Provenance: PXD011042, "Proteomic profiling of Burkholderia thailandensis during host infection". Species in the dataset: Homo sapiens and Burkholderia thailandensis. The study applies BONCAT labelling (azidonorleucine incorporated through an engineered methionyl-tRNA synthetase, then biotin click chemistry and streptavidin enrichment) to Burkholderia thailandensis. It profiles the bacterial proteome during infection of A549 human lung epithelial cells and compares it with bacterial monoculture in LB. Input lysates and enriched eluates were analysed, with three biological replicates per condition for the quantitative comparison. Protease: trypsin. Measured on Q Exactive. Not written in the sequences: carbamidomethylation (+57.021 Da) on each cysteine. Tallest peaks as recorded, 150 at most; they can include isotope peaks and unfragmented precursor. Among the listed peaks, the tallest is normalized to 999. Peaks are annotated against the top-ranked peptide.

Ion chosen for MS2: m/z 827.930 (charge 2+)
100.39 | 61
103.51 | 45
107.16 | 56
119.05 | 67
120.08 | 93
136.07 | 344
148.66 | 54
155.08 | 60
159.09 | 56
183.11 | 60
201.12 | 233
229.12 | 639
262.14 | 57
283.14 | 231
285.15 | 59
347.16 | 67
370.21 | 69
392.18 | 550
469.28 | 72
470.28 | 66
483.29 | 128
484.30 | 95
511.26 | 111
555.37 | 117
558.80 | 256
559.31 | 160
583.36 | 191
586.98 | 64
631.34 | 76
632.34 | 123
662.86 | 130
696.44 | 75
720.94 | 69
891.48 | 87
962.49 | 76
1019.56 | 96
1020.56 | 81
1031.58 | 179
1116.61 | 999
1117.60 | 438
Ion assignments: immonium F at 120.08; immonium Y at 136.07; internal-PG at 155.08; a2 at 201.12; b2 at 229.12; y2 at 262.14; internal-LNAA at 370.21; b3 at 392.18; y11++ at 558.80; y11++ iso1 at 559.31; y6 at 631.34; y12++ at 632.34; y8 at 891.48; y10 at 1019.56; y10 iso1 at 1020.56; y11 at 1116.61; y11 iso1 at 1117.60
First choice: VEYFPGAFLNAALDK, probability 0.99
Theoretical neutral mass: 1653.8403 Da | Matched intensity: 67% | Source protein: Phosphatidylserine decarboxylase proenzyme (psd, Q2SZP7) | Taxon: Burkholderia thailandensis | Measured neutral mass: 1653.845 Da | Order taken from the database: V1-E2, G6-A7, F8-L9, N10-L13, D14-K15